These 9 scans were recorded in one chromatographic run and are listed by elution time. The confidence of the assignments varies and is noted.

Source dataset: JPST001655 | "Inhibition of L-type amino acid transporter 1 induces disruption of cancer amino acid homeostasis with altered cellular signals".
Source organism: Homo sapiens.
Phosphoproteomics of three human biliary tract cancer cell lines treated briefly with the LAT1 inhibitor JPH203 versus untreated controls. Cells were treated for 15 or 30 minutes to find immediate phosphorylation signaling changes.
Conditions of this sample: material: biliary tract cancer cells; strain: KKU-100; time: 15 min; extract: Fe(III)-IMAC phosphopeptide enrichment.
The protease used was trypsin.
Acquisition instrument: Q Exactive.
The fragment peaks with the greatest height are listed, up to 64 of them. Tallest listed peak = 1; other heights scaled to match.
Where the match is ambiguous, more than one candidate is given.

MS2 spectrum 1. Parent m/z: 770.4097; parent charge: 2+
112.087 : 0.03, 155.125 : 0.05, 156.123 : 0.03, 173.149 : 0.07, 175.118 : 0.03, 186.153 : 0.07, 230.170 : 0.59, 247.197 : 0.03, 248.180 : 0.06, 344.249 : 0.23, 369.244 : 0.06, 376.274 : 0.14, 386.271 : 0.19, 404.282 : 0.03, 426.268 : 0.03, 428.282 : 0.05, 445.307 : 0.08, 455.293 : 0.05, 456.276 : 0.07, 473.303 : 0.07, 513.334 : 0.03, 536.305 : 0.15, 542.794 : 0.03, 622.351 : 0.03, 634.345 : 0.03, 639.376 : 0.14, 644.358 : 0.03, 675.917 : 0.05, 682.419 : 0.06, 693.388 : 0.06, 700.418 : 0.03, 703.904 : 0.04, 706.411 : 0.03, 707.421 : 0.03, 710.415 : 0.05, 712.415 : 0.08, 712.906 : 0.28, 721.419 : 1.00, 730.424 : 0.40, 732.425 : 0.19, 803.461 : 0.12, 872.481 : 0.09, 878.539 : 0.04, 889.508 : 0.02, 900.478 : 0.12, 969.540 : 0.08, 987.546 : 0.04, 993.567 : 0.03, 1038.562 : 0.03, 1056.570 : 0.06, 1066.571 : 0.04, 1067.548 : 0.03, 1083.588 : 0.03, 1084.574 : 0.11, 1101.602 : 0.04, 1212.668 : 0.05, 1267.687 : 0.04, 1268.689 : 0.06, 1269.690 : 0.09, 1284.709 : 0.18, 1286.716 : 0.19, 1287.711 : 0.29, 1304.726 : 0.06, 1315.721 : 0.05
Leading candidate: [+229.1629]-RSPS[+79.9663]APVC[+57.0215]K[+229.1629], 98%
What each peak is:
* 112.087 = R-NH3 immonium
* 230.170 = tag ion
* 376.274 = y1
* 386.271 = b1
* 445.307 = a2
* 455.293 = b2-H2O
* 456.276 = b2-NH3
* 473.303 = b2
* 536.305 = y2
* 639.376 = b4-H3PO4
* 710.415 = b5-H3PO4
* 721.419 = parent-H3PO4^2
* 732.425 = y4
* 803.461 = y5
* 872.481 = y6-H3PO4
* 969.540 = y7-H3PO4
* 1056.570 = y8-H3PO4
* 1066.571 = b8-H3PO4

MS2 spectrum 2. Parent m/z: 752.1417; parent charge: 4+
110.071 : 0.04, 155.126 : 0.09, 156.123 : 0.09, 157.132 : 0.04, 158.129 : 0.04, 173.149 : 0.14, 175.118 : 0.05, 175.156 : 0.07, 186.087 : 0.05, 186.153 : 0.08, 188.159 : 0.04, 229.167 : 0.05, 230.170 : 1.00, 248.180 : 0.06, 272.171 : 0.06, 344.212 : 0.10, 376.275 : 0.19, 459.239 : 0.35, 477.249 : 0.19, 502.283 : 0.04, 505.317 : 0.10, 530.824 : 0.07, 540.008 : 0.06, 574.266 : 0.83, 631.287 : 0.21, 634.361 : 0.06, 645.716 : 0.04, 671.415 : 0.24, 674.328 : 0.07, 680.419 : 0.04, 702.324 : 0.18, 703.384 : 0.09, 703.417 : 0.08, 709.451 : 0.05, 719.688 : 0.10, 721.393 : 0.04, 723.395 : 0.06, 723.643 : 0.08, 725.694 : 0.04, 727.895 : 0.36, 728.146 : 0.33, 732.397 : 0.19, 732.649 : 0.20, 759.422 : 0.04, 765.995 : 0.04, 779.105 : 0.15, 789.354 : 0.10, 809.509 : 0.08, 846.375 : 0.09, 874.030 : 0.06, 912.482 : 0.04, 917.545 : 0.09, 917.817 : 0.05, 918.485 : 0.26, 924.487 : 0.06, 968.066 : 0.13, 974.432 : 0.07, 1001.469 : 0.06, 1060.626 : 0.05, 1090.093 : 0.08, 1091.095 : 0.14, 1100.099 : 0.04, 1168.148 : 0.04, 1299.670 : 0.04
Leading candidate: [+229.1629]-NDNGASGQTSESIK[+229.1629]K[+229.1629]S[+79.9663]EEK[+229.1629], 90%
What each peak is:
* 230.170 = tag ion
* 344.212 = b1
* 376.275 = y1
* 459.239 = b2
* 505.317 = y2
* 530.824 = y5-H3PO4^2
* 634.361 = y3
* 703.384 = y4-H3PO4
* 709.451 = y6-H3PO4^2
* 765.995 = y7-H3PO4^2
* 809.509 = y8-H3PO4^2
* 874.030 = y9-H3PO4^2
* 917.545 = y10-H3PO4^2
* 968.066 = y11-H3PO4^2
* 1168.148 = y16-H3PO4^2

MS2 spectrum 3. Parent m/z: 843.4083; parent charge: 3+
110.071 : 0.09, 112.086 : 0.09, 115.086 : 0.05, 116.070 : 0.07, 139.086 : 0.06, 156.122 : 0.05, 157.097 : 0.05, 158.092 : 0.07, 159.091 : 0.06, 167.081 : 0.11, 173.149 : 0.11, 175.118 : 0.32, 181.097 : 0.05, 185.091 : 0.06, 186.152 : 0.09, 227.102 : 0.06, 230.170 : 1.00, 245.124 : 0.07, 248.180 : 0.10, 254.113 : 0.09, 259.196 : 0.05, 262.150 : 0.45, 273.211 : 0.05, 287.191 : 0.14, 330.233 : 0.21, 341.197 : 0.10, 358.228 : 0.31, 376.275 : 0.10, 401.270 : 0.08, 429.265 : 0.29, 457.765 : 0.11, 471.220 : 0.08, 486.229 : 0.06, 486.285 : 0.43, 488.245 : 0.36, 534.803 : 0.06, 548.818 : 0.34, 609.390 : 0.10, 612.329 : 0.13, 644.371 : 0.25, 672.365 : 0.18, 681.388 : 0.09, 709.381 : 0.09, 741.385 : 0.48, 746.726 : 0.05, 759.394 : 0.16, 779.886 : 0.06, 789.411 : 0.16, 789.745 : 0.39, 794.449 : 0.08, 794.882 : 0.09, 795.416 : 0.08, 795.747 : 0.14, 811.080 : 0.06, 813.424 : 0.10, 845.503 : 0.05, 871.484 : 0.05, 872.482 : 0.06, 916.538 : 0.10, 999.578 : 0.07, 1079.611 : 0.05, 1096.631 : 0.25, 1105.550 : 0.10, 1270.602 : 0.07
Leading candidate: [+229.1629]-GAAGWSPSS[+79.9663]SGNPM[+15.9949]AK[+229.1629]PESR, 30%; [+229.1629]-GAAGWSPS[+79.9663]SSGNPM[+15.9949]AK[+229.1629]PESR, 30%; [+229.1629]-GAAGWSPSSS[+79.9663]GNPM[+15.9949]AK[+229.1629]PESR, 25%; [+229.1629]-GAAGWS[+79.9663]PSSSGNPM[+15.9949]AK[+229.1629]PESR, 10%
These differ only in where the modification sits.
What each peak is (top candidate):
* 112.086 = R-NH3 immonium
* 157.097 = int(SP-CO)
* 158.092 = y1-NH3
* 159.091 = W immonium
* 167.081 = int(SP-H2O)
* 175.118 = y1
* 185.091 = int(SP)
* 227.102 = int(PE)
* 230.170 = tag ion
* 245.124 = y2-NH3
* 259.196 = a1
* 262.150 = y2
* 287.191 = b1
* 330.233 = a2
* 358.228 = b2
* 401.270 = a3
* 429.265 = b3
* 471.220 = y4-NH3
* 486.285 = b4
* 488.245 = y4
* 644.371 = a5
* 672.365 = b5
* 741.385 = b6-H2O
* 759.394 = b6
* 845.503 = y5
* 916.538 = y6
* 999.578 = y7-CH4SO
* 1096.631 = y8-CH4SO
* 1270.602 = b12-H3PO4

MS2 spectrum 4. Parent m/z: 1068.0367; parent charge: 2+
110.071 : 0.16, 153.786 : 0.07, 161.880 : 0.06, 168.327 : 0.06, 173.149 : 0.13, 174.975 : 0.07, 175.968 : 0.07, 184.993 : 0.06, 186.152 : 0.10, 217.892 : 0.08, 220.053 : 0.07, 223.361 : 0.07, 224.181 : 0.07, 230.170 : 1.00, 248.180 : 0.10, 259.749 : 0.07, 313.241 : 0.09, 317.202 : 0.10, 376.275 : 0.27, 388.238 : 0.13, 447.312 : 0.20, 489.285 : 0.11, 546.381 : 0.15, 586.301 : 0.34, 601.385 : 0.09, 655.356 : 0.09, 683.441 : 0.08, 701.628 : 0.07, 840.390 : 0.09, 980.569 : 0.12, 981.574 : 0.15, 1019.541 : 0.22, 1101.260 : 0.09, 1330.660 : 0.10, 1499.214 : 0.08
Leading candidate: [+229.1629]-SAES[+79.9663]PSWTPAEHVAK[+229.1629], 80%; [+229.1629]-SAESPSWT[+79.9663]PAEHVAK[+229.1629], 10%; [+229.1629]-SAESPS[+79.9663]WTPAEHVAK[+229.1629], 10%
These differ only in where the modification sits.
What each peak is (top candidate):
* 110.071 = H immonium
* 230.170 = tag ion
* 317.202 = b1
* 376.275 = y1
* 388.238 = b2
* 447.312 = y2
* 489.285 = a3
* 546.381 = y3
* 586.301 = b4-H3PO4
* 683.441 = y4
* 980.569 = y7

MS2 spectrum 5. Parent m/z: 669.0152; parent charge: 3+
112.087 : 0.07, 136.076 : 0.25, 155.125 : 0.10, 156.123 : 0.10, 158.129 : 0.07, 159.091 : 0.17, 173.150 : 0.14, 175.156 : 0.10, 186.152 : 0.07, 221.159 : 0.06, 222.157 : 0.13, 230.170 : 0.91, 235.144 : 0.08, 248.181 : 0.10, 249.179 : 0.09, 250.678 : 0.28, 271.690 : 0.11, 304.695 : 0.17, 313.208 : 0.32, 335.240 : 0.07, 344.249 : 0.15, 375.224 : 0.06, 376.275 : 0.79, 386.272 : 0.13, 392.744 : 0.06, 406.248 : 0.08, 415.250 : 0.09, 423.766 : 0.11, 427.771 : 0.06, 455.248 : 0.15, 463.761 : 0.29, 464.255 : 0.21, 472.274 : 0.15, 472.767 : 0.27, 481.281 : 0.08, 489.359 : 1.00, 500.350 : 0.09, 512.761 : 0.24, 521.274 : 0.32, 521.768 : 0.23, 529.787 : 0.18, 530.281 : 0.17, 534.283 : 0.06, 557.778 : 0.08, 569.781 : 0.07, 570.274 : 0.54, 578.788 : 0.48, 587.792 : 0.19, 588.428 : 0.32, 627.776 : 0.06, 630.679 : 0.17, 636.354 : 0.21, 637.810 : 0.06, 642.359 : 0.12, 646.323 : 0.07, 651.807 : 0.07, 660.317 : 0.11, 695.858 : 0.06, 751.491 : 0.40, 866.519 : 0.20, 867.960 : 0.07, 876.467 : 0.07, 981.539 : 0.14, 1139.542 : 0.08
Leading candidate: [+229.1629]-RRT[+79.9663]WDDDYVLK[+229.1629], 99%
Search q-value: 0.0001
What each peak is:
* 112.087 = R-NH3 immonium
* 136.076 = Y immonium
* 159.091 = W immonium
* 230.170 = tag ion
* 271.690 = b2^2
* 313.208 = b3-H3PO4^2
* 376.275 = y1
* 386.272 = b1
* 406.248 = b4-H3PO4^2
* 463.761 = b5-H3PO4^2
* 489.359 = y2
* 521.274 = b6-H3PO4^2
* 578.788 = b7-H3PO4^2
* 588.428 = y3
* 627.776 = b7^2
* 636.354 = parent-H3PO4^3
* 660.317 = b8-H3PO4^2
* 751.491 = y4
* 866.519 = y5
* 981.539 = y6

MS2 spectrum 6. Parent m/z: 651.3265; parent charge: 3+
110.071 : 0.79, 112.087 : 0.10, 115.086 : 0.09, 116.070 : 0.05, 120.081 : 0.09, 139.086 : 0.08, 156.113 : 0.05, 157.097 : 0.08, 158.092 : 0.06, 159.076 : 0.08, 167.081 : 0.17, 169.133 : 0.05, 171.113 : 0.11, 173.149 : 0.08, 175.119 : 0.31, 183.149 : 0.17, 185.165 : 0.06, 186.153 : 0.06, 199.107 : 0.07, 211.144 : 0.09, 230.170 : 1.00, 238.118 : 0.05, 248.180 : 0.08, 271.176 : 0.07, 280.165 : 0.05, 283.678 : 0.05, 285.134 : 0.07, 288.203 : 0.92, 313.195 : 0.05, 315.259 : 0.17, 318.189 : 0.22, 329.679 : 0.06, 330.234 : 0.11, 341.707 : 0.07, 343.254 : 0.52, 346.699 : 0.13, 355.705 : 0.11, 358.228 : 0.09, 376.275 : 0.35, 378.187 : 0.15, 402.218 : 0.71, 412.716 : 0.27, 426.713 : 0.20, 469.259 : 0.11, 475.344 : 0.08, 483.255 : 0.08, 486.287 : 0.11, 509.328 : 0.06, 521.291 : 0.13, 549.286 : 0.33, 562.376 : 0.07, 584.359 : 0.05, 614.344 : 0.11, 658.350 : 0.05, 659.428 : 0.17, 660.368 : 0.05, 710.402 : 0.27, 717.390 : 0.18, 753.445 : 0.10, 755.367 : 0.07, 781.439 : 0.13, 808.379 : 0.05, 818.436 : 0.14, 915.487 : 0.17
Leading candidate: [+229.1629]-LPSGS[+79.9663]GAASPTGSAVDIR, 60%; [+229.1629]-LPS[+79.9663]GSGAASPTGSAVDIR, 40%
These differ only in where the modification sits.
What each peak is (top candidate):
* 112.087 = R-NH3 immonium
* 158.092 = y1-NH3
* 175.119 = y1
* 230.170 = tag ion
* 271.176 = y2-NH3
* 288.203 = y2
* 315.259 = a1
* 343.254 = b1
* 509.328 = b3-H2O
* 584.359 = b4
* 660.368 = y6
* 710.402 = b6-H3PO4
* 717.390 = y7
* 781.439 = b7-H3PO4
* 808.379 = b6
* 818.436 = y8
* 915.487 = y9

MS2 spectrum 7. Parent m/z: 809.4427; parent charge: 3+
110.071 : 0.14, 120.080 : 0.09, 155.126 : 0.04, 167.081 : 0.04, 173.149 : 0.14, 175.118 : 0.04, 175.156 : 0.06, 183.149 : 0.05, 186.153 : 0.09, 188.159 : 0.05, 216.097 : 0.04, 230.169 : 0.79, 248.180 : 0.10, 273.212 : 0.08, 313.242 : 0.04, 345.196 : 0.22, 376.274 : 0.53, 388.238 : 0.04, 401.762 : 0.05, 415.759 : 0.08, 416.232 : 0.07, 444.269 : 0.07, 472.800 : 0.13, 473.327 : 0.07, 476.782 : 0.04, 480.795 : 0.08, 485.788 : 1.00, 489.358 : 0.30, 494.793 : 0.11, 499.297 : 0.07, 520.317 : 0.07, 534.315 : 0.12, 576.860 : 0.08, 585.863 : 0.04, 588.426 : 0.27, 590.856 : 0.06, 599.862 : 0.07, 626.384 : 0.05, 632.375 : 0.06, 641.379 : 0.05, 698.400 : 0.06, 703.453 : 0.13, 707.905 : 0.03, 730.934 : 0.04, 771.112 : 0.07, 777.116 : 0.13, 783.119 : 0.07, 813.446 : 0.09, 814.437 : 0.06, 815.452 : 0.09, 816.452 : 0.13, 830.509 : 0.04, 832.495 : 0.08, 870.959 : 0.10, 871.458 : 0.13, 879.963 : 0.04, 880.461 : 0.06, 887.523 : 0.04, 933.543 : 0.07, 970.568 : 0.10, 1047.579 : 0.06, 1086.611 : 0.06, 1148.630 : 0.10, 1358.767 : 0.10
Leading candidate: [+229.1629]-DAGK[+229.1629]GT[+79.9663]PLTNTEDVLK[+229.1629], 99%
What each peak is:
* 216.097 = int(TN)
* 230.169 = tag ion
* 345.196 = b1
* 376.274 = y1
* 388.238 = a2
* 415.759 = b4^2
* 416.232 = b2
* 444.269 = b5^2
* 485.788 = b6-H3PO4^2
* 489.358 = y2
* 534.315 = b7-H3PO4^2
* 588.426 = y3
* 590.856 = b8-H3PO4^2
* 641.379 = b9-H3PO4^2
* 698.400 = b10-H3PO4^2
* 703.453 = y4
* 813.446 = b12-H3PO4^2
* 830.509 = b4
* 832.495 = y5
* 870.959 = b13-H3PO4^2
* 871.458 = b13-H3PO4^2 M+1
* 887.523 = b5
* 933.543 = y6
* 970.568 = b6-H3PO4
* 1047.579 = y7
* 1148.630 = y8
* 1358.767 = y10

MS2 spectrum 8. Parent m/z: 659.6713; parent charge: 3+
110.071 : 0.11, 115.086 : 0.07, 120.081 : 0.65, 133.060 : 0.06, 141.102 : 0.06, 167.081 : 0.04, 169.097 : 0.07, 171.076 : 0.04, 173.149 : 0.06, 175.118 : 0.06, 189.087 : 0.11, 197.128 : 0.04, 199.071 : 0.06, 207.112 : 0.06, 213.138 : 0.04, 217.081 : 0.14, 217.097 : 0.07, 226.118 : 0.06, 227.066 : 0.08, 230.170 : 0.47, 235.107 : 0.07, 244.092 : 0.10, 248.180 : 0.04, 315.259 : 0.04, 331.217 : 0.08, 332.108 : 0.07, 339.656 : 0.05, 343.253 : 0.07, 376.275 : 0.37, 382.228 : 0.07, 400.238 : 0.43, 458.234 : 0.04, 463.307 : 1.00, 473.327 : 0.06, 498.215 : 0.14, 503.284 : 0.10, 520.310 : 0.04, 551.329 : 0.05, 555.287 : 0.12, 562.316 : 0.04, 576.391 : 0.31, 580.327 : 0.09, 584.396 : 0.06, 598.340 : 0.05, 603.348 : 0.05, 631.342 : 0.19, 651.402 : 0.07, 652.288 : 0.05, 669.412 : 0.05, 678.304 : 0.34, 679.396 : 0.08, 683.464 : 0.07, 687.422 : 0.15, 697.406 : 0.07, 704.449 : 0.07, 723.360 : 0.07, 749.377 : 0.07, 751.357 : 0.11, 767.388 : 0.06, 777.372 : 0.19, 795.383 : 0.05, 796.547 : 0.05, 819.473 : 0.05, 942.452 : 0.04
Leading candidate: [+229.1629]-TS[+79.9663]PTVFSEDQLSK[+229.1629], 99%
What each peak is:
* 120.081 = F immonium
* 189.087 = int(SE-CO)
* 199.071 = int(SE-H2O)
* 207.112 = int(FS-CO)
* 217.081 = int(SE)
* 217.097 = int(FS-H2O)
* 230.170 = tag ion
* 235.107 = int(FS)
* 244.092 = int(DQ)
* 331.217 = b1
* 332.108 = int(SED)
* 376.275 = y1
* 400.238 = b2-H3PO4
* 463.307 = y2
* 498.215 = b2
* 576.391 = y3
* 598.340 = b4-H3PO4
* 678.304 = b4-H2O
* 687.422 = y4-NH3
* 697.406 = b5-H3PO4
* 704.449 = y4
* 767.388 = a5
* 777.372 = b5-H2O
* 795.383 = b5
* 819.473 = y5
* 942.452 = b6

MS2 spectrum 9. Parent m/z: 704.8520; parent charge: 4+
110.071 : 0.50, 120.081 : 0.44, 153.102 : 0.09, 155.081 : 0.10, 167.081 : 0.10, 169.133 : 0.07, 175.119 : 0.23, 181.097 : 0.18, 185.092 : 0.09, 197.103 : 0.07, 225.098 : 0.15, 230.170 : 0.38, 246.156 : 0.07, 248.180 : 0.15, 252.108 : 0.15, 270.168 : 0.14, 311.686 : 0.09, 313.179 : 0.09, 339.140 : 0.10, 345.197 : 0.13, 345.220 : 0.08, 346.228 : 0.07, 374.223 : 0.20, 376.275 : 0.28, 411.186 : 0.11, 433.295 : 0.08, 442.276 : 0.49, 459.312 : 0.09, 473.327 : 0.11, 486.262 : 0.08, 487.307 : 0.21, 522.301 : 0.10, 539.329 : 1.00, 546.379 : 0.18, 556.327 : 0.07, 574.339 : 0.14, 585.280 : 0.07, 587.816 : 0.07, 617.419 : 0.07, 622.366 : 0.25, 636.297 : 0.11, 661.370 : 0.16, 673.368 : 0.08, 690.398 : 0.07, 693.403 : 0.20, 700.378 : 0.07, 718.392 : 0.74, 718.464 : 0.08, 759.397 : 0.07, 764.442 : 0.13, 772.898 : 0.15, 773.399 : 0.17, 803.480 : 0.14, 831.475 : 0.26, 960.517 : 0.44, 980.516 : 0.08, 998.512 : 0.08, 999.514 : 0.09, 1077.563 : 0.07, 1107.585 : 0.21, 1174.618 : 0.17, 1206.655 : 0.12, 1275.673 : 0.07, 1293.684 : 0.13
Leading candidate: [+229.1629]-GSISSGLEFVSHNPPSEAAT[+79.9663]PPVAR, 99%
What each peak is:
* 110.071 = H immonium
* 120.081 = F immonium
* 167.081 = int(PS-H2O)
* 175.119 = y1
* 185.092 = int(PS)
* 197.103 = int(SH-CO)
* 225.098 = int(SH)
* 230.170 = tag ion
* 246.156 = y2
* 252.108 = int(HN)
* 270.168 = y5^2
* 311.686 = y6-H3PO4^2
* 339.140 = int(SHN)
* 345.220 = y3
* 346.228 = a2
* 374.223 = b2
* 411.186 = int(PPSE)
* 442.276 = y4
* 459.312 = a3
* 487.307 = b3
* 522.301 = y5-NH3
* 539.329 = y5
* 556.327 = b4-H2O
* 574.339 = b4
* 587.816 = y12-H3PO4^2
* 622.366 = y6-H3PO4
* 661.370 = b5
* 690.398 = a6
* 693.403 = y7-H3PO4
* 700.378 = b6-H2O
* 718.392 = b6
* 764.442 = y8-H3PO4
* 772.898 = b13^2
* 773.399 = b13^2 M+1
* 803.480 = a7
* 831.475 = b7
* 960.517 = b8
* 980.516 = y10-H3PO4
* 1077.563 = y11-H3PO4
* 1107.585 = b9
* 1174.618 = y12-H3PO4
* 1206.655 = b10
* 1275.673 = b11-H2O
* 1293.684 = b11